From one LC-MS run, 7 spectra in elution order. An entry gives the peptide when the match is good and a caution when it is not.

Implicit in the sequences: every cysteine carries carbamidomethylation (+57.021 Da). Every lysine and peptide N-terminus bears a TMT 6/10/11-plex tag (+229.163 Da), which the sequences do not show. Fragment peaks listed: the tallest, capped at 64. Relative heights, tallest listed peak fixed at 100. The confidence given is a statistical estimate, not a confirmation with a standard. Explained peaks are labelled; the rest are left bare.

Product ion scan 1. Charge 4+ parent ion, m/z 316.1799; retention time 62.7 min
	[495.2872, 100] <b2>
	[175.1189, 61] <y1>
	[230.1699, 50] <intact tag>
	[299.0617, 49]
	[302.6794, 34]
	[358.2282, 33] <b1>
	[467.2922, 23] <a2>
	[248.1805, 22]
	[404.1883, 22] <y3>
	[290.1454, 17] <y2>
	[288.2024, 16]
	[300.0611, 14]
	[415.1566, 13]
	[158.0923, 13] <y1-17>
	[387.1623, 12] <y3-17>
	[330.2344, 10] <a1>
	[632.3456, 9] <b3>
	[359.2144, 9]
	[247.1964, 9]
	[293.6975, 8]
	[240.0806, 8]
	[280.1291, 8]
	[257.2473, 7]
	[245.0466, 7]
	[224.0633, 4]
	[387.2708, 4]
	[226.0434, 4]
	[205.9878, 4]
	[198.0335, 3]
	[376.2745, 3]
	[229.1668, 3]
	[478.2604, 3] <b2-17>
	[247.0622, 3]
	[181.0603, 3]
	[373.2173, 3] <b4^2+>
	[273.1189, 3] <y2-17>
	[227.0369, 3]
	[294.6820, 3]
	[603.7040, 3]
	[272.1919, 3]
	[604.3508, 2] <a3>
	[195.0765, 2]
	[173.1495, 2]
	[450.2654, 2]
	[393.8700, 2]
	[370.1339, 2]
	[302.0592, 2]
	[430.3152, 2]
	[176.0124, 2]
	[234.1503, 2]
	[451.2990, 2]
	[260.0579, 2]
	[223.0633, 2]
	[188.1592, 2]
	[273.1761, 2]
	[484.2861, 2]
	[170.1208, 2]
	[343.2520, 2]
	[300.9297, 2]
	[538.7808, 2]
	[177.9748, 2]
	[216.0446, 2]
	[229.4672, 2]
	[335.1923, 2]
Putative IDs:
1. QHHLLNDR	95%
Monoisotopic mass: 1260.6890 Da | Mass error: +1.2 ppm | Protein match: Hamartin (TSC1, Q92574) | Taxon: Homo sapiens | Residues the ladder does not order: none

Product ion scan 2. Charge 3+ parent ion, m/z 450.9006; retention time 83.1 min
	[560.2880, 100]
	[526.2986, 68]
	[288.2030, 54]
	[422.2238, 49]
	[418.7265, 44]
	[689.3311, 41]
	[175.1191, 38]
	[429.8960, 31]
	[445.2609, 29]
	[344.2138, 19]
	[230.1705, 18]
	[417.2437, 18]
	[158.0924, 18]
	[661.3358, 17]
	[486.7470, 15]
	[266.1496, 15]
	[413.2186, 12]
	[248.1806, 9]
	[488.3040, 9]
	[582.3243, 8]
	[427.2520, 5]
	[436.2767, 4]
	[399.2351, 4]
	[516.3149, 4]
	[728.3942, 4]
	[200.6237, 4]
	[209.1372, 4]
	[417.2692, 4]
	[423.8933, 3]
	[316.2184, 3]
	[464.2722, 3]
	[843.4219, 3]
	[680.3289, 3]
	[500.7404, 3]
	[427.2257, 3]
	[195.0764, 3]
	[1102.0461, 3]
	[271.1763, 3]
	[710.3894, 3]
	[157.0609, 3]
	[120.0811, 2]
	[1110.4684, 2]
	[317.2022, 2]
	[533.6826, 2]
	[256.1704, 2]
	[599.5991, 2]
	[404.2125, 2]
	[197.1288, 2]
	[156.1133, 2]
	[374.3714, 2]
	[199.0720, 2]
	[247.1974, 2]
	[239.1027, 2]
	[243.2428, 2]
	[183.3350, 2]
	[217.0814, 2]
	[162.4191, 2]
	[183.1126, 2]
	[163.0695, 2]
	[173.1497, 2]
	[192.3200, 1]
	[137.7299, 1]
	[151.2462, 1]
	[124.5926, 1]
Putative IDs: no confident match

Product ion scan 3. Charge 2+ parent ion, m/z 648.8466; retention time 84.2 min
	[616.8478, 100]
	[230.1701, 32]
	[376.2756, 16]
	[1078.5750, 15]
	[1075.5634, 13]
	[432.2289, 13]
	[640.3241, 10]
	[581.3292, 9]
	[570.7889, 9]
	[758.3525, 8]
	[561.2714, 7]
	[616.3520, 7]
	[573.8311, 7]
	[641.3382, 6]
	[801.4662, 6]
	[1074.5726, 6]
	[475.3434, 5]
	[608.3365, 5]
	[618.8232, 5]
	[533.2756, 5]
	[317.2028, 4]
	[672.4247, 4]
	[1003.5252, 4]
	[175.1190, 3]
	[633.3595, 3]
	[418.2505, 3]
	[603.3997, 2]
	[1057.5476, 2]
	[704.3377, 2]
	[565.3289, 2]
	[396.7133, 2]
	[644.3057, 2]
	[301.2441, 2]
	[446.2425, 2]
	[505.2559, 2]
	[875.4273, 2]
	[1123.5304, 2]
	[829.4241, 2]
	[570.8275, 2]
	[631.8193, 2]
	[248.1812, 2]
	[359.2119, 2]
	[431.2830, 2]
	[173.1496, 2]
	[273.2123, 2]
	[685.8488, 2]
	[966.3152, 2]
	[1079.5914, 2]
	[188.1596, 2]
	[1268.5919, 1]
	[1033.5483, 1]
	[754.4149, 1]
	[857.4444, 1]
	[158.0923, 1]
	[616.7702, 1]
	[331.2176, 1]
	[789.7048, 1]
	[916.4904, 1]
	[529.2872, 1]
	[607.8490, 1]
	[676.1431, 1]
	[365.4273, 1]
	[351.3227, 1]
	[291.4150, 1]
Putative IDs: unidentified

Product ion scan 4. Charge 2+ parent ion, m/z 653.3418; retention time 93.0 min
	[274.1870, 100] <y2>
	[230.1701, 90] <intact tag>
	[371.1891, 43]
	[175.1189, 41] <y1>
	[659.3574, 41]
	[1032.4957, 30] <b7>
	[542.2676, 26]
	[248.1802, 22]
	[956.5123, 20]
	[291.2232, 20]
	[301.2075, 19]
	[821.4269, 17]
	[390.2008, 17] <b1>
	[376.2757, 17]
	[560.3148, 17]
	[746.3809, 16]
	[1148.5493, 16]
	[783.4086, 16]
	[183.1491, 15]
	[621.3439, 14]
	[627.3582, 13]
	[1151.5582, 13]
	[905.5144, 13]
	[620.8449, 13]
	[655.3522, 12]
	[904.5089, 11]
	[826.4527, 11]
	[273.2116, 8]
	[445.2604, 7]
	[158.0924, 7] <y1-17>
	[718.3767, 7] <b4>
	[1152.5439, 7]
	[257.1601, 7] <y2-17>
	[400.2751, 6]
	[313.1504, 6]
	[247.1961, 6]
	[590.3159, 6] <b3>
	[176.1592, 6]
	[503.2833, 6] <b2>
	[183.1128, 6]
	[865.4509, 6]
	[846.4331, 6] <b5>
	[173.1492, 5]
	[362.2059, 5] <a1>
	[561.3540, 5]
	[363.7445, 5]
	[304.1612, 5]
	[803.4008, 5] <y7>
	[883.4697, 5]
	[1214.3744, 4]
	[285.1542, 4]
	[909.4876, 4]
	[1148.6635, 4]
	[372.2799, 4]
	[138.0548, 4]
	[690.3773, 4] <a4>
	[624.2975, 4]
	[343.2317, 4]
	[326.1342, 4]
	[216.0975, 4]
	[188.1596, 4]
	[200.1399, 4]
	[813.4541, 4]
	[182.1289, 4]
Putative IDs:
1. CLSQQADVR	90%
Monoisotopic mass: 1304.6710 Da | Mass error: -1.5 ppm | Protein match: Fanconi anemia group I protein (FANCI, Q9NVI1) | Taxon: Homo sapiens | Residues the ladder does not order: A6-D7

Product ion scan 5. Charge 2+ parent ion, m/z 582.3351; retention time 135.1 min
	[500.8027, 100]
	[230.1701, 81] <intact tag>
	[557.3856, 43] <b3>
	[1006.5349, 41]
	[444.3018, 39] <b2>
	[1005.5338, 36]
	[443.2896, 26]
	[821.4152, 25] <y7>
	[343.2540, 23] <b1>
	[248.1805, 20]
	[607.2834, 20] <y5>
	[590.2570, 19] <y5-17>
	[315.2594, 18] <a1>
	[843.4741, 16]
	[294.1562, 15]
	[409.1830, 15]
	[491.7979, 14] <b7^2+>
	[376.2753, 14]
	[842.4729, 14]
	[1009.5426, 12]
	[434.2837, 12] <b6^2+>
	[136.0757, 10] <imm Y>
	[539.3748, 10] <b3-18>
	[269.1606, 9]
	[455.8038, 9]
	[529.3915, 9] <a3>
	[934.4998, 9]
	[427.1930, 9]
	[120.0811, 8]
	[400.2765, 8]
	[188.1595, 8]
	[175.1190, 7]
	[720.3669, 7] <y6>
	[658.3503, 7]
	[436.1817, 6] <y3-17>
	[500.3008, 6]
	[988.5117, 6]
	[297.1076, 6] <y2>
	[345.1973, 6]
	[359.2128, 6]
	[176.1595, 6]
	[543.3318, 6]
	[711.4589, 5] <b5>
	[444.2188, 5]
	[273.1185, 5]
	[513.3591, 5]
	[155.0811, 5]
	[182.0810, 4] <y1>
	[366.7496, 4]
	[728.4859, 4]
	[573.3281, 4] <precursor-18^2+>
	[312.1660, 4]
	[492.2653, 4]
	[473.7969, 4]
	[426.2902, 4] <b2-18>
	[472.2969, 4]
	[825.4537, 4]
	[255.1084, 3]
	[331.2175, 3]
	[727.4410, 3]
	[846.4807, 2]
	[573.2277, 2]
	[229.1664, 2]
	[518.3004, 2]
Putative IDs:
1. ITLPGRDY	85%
Monoisotopic mass: 1162.6549 Da | Mass error: +0.6 ppm | Protein match: Calmodulin-like protein 4 (CALML4, Q96GE6) | Taxon: Homo sapiens | Residues the ladder does not order: P4-G5

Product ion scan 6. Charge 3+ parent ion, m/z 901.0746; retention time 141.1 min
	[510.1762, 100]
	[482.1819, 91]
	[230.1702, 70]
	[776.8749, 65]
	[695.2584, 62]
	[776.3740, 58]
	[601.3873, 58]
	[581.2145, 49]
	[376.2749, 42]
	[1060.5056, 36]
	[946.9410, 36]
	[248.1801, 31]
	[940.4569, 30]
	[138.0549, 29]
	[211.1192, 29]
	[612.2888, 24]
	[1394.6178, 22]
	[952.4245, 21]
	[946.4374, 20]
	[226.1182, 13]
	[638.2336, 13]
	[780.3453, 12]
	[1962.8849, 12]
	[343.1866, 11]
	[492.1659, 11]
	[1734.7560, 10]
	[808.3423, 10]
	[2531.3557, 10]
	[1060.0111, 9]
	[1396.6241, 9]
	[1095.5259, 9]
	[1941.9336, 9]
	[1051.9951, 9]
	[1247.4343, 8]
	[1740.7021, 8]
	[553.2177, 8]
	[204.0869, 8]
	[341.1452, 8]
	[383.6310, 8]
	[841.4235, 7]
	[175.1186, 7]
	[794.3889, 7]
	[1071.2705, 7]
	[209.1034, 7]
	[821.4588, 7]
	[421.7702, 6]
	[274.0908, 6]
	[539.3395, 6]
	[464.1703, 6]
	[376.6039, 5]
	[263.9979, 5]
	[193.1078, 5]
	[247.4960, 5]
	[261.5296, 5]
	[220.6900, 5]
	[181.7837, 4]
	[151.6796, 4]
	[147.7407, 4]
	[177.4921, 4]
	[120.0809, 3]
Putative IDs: not identified

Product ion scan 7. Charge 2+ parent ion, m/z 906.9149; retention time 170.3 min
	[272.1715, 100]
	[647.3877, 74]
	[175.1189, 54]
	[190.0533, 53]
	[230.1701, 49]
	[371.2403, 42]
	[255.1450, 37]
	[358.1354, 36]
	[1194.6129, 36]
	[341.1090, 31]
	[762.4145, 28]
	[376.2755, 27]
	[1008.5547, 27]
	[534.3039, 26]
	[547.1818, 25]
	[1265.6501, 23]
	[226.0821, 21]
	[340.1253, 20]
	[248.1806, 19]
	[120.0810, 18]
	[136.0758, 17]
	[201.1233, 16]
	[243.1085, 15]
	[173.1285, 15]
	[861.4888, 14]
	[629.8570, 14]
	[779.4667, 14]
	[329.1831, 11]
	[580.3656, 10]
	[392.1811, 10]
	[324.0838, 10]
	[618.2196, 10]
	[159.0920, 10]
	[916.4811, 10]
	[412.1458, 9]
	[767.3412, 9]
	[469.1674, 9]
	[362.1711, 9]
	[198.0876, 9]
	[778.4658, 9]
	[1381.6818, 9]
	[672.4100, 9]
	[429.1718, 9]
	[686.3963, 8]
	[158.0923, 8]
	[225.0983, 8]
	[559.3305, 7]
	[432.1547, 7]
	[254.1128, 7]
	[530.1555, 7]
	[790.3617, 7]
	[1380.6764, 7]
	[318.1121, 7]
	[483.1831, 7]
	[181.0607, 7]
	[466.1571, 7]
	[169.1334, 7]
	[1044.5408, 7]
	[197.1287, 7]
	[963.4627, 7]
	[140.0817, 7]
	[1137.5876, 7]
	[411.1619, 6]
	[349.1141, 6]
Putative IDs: unidentified

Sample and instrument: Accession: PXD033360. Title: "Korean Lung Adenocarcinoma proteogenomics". Organism(s): Homo sapiens. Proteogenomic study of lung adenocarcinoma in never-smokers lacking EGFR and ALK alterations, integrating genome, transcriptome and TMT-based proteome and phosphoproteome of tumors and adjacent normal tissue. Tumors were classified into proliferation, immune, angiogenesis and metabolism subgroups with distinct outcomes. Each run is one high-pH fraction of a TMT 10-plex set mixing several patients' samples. The sample: material: lung tissue; clinical group: never-smoker lung adenocarcinoma without EGFR or ALK alteration; extract: tryptic peptides, high-pH reversed-phase fraction, global proteome; fraction: 7. The peptides come from proteins digested with trypsin. Instrument and fragmentation method: Q Exactive, HCD.